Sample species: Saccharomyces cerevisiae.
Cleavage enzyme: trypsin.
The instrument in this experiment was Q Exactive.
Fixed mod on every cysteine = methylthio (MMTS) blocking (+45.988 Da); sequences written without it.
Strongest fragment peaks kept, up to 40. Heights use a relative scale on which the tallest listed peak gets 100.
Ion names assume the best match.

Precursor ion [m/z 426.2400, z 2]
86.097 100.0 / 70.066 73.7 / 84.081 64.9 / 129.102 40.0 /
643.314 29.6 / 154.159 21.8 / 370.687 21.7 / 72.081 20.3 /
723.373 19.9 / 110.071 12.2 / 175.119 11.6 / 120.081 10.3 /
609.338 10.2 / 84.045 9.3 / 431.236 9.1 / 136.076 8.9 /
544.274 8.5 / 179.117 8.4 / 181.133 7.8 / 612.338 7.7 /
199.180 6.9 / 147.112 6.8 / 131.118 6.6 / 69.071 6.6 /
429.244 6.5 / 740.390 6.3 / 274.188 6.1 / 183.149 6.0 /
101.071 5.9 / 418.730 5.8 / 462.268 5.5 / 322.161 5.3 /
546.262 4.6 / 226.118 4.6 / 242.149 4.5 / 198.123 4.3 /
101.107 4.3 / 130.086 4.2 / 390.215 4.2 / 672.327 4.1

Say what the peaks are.
immonium K-NH3: 84.081
immonium L/I: 86.097
a1: 101.107
immonium F: 120.081
y1: 175.119
b2-NH3: 226.118
b3: 390.215
y4: 462.268
y5: 609.338
y6: 723.373

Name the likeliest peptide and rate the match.
KNFLSSR
Est. probability: 0.98